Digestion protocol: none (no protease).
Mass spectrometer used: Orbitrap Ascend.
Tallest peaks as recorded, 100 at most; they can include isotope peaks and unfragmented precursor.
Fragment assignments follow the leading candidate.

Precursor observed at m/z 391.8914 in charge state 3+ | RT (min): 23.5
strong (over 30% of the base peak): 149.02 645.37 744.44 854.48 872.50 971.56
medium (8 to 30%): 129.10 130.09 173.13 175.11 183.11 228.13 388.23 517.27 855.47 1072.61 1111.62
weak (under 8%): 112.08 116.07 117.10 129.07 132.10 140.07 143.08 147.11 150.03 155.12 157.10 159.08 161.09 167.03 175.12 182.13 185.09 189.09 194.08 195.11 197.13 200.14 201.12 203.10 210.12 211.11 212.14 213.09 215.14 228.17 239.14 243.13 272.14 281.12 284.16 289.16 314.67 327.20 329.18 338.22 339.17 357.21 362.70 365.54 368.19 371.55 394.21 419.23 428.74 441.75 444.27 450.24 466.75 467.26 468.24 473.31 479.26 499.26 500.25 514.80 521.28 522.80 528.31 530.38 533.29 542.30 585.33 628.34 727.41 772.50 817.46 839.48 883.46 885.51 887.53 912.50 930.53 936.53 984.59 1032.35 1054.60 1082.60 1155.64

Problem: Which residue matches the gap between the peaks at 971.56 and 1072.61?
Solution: That is a gap of 101.05, so it matches threonine (T) (residue mass 101.05).

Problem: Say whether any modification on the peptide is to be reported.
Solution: None to report.

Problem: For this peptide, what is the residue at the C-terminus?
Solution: Arginine (R).

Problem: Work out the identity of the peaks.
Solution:
- y1+ +R, 175.12
- y2+ +N, 289.16
- y3+ +V, 388.23
- y4+ +E, 517.27
- y5+ +K, 645.37
- y6+ +V, 744.44
- y7+ +Q, 872.50
- y8+ +V, 971.56
- y9+ +T, 1072.61
- b2+ +TT, 203.10
- b8+, 885.51
- y2-NH3+, 272.14
- y4-H2O+, 499.26
- y4-NH3+, 500.25
- y5-NH3+, 628.34
- y5-NH3++, 314.67
- y6-NH3+, 727.41
- y7-H2O+, 854.48
- y7-NH3+, 855.47
- y9-H2O+, 1054.60
- b2-H2O+, 185.09
- b3-H2O+, 284.16
- a2+, 175.11
- internal TV-CO, 173.13
- internal TV-H2O, 183.11
- internal VQ-CO, 200.14
- internal TV, 201.12
- internal VQ, 228.13
- internal VK, 228.17
- internal VQV, 327.20
- internal TVQ, 329.18
- internal VKE, 357.21

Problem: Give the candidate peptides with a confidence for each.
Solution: TTVQVKEVNR, 99%

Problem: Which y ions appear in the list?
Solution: y1, y2, y3, y4, y5, y6, y7, y8 and y9.

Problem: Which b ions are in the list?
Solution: b2 and b8.